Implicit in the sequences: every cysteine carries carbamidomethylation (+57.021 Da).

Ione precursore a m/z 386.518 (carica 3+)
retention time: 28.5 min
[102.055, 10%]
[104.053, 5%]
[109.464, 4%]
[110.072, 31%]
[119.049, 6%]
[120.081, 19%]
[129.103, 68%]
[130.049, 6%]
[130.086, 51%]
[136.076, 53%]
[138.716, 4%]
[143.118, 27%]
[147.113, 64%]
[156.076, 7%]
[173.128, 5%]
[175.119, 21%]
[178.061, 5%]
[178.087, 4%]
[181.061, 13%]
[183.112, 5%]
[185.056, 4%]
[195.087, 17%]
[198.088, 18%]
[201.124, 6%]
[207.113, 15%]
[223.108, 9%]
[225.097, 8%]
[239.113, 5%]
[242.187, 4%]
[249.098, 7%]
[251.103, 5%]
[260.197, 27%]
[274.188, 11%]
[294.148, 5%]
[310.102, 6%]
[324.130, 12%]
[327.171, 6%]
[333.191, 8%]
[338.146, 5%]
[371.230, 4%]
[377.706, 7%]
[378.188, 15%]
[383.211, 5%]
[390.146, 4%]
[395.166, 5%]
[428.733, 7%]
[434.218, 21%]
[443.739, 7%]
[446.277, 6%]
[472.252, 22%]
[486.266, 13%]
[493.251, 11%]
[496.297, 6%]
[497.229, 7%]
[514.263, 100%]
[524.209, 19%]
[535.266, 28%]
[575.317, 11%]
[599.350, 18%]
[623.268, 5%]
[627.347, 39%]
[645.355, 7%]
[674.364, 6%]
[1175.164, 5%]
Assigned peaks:
- immonium H, 110.072
- y4, 535.266
- y3, 434.218
- y1, 175.119
- b5, 524.209
- b4 2+, 198.088
- b2, 195.087
- b3, 324.130
- y2, 274.188
- immonium E, 102.055
- b4, 395.166
Possible identities:
- GHEAEVTCVR 99%
Theoretical neutral mass: 1156.5295 Da | Share of listed intensity explained: 20% | Bond coverage: 8 of 9 | Order taken from the database: G1-H2

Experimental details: Digestion: trypsin. Fragmented using HCD.